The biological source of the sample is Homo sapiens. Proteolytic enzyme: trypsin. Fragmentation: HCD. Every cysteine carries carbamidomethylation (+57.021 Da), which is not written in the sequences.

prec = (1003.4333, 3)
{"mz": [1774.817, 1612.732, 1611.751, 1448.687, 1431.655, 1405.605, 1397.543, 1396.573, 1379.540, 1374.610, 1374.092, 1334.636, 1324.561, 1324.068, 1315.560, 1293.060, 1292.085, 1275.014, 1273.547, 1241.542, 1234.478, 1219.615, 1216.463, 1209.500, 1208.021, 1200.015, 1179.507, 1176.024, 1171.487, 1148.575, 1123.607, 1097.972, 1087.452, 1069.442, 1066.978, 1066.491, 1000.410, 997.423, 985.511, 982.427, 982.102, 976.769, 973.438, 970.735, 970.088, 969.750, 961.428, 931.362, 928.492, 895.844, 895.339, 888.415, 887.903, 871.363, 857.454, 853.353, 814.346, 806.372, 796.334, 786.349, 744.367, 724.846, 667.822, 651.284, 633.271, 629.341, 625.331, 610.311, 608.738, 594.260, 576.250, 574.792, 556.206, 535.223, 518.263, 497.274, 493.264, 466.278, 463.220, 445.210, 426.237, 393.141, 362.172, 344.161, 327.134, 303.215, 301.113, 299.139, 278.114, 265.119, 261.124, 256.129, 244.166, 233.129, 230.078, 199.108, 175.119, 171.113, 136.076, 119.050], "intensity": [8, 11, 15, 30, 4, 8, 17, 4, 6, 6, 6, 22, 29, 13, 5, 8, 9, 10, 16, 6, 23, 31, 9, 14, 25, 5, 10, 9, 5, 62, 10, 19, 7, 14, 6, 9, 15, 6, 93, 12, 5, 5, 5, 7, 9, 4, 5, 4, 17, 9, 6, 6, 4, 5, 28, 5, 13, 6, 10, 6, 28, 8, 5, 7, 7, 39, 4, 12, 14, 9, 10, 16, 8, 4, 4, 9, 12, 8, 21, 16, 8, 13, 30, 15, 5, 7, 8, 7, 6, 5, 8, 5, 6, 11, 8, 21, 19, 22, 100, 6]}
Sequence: TPYTMGYGESM[+15.9949]YYNDAYGALDYYKR, probability 90%; or PTYTMGYGESM[+15.9949]YYNDAYGALDYYKR, probability 5%
These differ by one swap of neighbours.
Modified residues: oxidation on M11; Mass error: +3.3 ppm; Intensity explained: 82%; From protein: RNA-binding protein 4B (RBM4B, Q9BQ04); Position in protein: 199-223; Taxon: Homo sapiens; Neutral mass: 3007.278 Da
Labelled peaks (top candidate):
m/z 175.12: y1 +R
m/z 303.22: y2 +K
m/z 466.28: y3 +Y
m/z 629.34: y4 +Y
m/z 744.37: y5 +D
m/z 857.45: y6 +L
m/z 928.49: y7 +A
m/z 985.51: y8 +G
m/z 493.26: y8++
m/z 1148.58: y9 +Y
m/z 574.79: y9++
m/z 1219.62: y10 +A
m/z 610.31: y10++
m/z 1334.64: y11 +D
m/z 667.82: y11++
m/z 1448.69: y12 +N
m/z 724.85: y12++
m/z 1611.75: y13 +Y
m/z 806.37: y13++
m/z 1774.82: y14 +Y
m/z 887.90: y14++
m/z 961.43: y15++ +M[+15.9949]
m/z 1097.97: y18++ +GES
m/z 1179.51: y19++ +Y
m/z 1208.02: y20++ +G
m/z 1273.55: y21++ +M
m/z 1324.07: y22++ +T
m/z 1405.61: y23++ +Y
m/z 969.75: y24+++ +P
m/z 199.11: b2 +TP
m/z 362.17: b3 +Y
m/z 463.22: b4 +T
m/z 594.26: b5 +M
m/z 651.28: b6 +G
m/z 814.35: b7 +Y
m/z 871.36: b8 +G
m/z 1000.41: b9 +E
m/z 1087.45: b10 +S
m/z 1234.48: b11 +M[+15.9949]
m/z 1397.54: b12 +Y
m/z 1431.66: y12-NH3
m/z 1176.02: y20-CH4SO++
m/z 1241.54: y21-CH4SO++
m/z 1315.56: y22-NH3++
m/z 344.16: b3-H2O
m/z 445.21: b4-H2O
m/z 576.25: b5-H2O
m/z 633.27: b6-H2O
m/z 796.33: b7-H2O
m/z 853.35: b8-H2O
m/z 1216.46: b11-H2O
m/z 1379.54: b12-H2O
m/z 171.11: a2
m/z 786.35: a7
m/z 982.10: p-CH4SO+++
m/z 997.42: p-H2O+++
m/z 230.08: int ND
m/z 233.13: int PY-CO
m/z 261.12: int PY
m/z 265.12: int YT
m/z 278.11: int YN
m/z 299.14: int YY-CO
m/z 301.11: int NDA
m/z 327.13: int YY
m/z 393.14: int YND
m/z 556.21: int YYND
m/z 136.08: Imm-Y
m/z 970.09: y24+++ isotope
m/z 1324.56: y22++ isotope